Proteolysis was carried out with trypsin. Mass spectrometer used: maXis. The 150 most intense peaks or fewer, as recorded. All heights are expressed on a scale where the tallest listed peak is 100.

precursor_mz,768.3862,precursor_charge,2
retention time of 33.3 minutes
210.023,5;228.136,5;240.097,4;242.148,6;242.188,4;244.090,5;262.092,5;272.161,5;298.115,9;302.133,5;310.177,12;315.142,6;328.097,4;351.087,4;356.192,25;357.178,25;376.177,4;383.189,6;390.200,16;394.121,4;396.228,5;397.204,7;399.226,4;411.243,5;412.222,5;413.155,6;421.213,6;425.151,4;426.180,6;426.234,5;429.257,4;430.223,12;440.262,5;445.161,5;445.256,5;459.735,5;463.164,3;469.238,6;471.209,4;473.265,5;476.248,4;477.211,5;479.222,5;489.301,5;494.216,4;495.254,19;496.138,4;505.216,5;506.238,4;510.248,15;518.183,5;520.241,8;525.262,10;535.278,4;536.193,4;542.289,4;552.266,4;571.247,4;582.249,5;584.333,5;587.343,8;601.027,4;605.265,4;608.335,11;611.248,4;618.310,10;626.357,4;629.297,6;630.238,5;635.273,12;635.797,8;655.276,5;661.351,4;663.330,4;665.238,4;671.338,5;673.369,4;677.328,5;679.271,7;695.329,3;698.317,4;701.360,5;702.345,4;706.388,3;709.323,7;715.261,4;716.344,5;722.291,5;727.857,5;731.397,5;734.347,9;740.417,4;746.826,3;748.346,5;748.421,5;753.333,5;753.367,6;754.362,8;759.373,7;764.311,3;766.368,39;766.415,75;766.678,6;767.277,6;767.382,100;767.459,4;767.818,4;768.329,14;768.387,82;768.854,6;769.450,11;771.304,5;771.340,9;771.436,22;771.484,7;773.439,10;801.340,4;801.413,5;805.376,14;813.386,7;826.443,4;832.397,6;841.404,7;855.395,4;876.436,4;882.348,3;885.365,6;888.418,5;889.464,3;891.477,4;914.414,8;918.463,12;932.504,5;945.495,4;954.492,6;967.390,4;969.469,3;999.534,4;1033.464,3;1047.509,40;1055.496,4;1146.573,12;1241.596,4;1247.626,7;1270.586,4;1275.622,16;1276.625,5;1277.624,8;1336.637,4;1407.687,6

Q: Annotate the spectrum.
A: 390.200 y3; 459.735 b8^2; 520.241 b4; 618.310 y5; 629.297 b11-H2O^2; 635.273 b5; 695.329 b12^2; 716.344 b6-H2O; 731.397 y6; 734.347 b6; 759.373 precursor-H2O^2; 768.387 precursor^2; 805.376 b7; 918.463 b8; 1047.509 b9; 1146.573 b10; 1247.626 a11; 1275.622 b11; 1276.625 b11 M+1; 1277.624 b11 M+2

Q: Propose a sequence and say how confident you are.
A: SRFEDVAIEVENK [secure, 99%]

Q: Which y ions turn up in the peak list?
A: y3, y5 and y6.

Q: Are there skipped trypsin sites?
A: The peptide has 1, after R2.

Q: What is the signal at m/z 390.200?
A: Ion y3 is the peak at m/z 390.200: the last 3 residues (ENK), charge 1+.

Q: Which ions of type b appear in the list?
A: b4, b5, b6, b7, b8, b9, b10, b11 and b12.